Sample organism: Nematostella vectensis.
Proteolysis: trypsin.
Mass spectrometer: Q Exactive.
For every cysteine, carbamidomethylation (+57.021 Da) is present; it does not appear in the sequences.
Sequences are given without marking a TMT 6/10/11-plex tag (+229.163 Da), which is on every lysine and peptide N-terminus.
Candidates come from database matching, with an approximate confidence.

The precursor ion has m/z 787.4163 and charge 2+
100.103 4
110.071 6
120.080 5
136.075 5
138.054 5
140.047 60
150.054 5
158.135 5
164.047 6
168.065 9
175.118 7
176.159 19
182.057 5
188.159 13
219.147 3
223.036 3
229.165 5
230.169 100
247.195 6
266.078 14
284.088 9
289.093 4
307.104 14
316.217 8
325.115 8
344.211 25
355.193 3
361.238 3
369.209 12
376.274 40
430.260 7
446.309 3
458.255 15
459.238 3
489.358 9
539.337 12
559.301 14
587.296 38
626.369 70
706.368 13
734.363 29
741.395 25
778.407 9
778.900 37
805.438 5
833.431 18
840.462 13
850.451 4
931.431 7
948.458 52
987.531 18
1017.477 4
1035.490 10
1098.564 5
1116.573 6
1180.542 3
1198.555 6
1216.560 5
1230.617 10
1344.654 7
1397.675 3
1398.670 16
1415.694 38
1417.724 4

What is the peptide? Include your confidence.
NNEFVDSYK (prob. 0.99)

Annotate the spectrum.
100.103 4 ?
110.071 6 ?
120.080 5 imm(F)
136.075 5 imm(Y)
138.054 5 ?
140.047 60 ?
150.054 5 ?
158.135 5 ?
164.047 6 ?
168.065 9 ?
175.118 7 ?
176.159 19 ?
182.057 5 ?
188.159 13 ?
219.147 3 ?
223.036 3 ?
229.165 5 ?
230.169 100 intact tag
247.195 6 ?
266.078 14 ?
284.088 9 ?
289.093 4 ?
307.104 14 ?
316.217 8 a(1)
325.115 8 ?
344.211 25 b(1)
355.193 3 ?
361.238 3 ?
369.209 12 ?
376.274 40 y(1)
430.260 7 a(2)
446.309 3 ?
458.255 15 b(2)
459.238 3 ?
489.358 9 ?
539.337 12 y(2)
559.301 14 a(3)
587.296 38 b(3)
626.369 70 y(3)
706.368 13 a(4)
734.363 29 b(4)
741.395 25 y(4)
778.407 9 precursor-H2O++
778.900 37 precursor-NH3++
805.438 5 a(5)
833.431 18 b(5)
840.462 13 y(5)
850.451 4 ?
931.431 7 b(6)-NH3
948.458 52 b(6)
987.531 18 y(6)
1017.477 4 b(7)-H2O
1035.490 10 b(7)
1098.564 5 y(7)-H2O
1116.573 6 y(7)
1180.542 3 b(8)-H2O
1198.555 6 b(8)
1216.560 5 ?
1230.617 10 y(8)
1344.654 7 ?
1397.675 3 ?
1398.670 16 ?
1415.694 38 ?
1417.724 4 ?

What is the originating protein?
F5/8 type C domain-containing protein (NEMVEDRAFT_v1g129689, A7SS88), residues 46 to 54.